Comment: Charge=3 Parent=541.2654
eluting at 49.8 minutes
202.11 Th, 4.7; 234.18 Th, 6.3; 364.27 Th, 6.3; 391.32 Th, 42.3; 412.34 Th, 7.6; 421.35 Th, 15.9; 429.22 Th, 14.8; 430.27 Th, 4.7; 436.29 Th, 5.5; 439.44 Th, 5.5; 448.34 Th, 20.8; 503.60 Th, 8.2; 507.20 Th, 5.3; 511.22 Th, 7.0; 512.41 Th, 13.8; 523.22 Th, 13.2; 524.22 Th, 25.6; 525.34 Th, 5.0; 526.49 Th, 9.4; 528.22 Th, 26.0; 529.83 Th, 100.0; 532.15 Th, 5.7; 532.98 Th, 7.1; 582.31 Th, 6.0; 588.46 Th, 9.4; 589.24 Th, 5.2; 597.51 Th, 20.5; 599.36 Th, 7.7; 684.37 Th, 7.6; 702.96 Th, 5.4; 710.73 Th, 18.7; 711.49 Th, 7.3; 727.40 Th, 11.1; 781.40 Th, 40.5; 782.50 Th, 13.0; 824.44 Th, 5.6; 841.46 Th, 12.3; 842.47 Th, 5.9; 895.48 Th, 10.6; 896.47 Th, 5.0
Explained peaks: 234.18 y2; 436.29 y4; 684.37 y6; 781.40 y7; 391.32 y7^2; 895.48 y8; 448.34 y8^2; 512.41 y9^2; 597.51 y11^2; 710.73 y13^2; 202.11 b2; 429.22 b4; 528.22 b5; 599.36 b6; 727.40 b7; 364.27 b7^2; 841.46 b8; 421.35 b8^2; 588.46 y11-H2O^2; 511.22 b5-NH3; 582.31 b6-NH3; 824.44 b8-NH3; 430.27 b4 13C; 782.50 y7 13C; 842.47 b8 13C; 896.47 y8 13C
What it could be:
1. NSNIVAQNPFTSDSK (confidence 0.99)
Formula: C68H108N20O26 | Calculated monoisotopic mass: 1620.7744 Da | Error: +0.0 ppm | Cleavages seen: 9 of 14 | Observed mass: 1620.774 Da

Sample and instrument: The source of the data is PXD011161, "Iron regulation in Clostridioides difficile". Sample source (organism): Clostridioides difficile 050-P50-2011. Cells lysed by sonication in urea/thiourea/CHAPS buffer, acetone precipitation, SDS-PAGE with lanes cut into 10 slices, in-gel trypsin digestion; nanoLC (self-packed C18, 80 min acetic acid/acetonitrile gradient) on an Orbitrap Elite. Conditions of this sample: material: cells (cytoplasmic proteome); genotype: wild type; treatment: high iron; dose: 15 µM iron; time: exponential growth phase; medium: Clostridium difficile minimal medium (CDMM). The proteins were cleaved with trypsin. The peptide ions were fragmented by CID; the mass spectrometer was LTQ Orbitrap Elite. Low-resolution MS/MS; allow 0.5 m/z on fragment masses.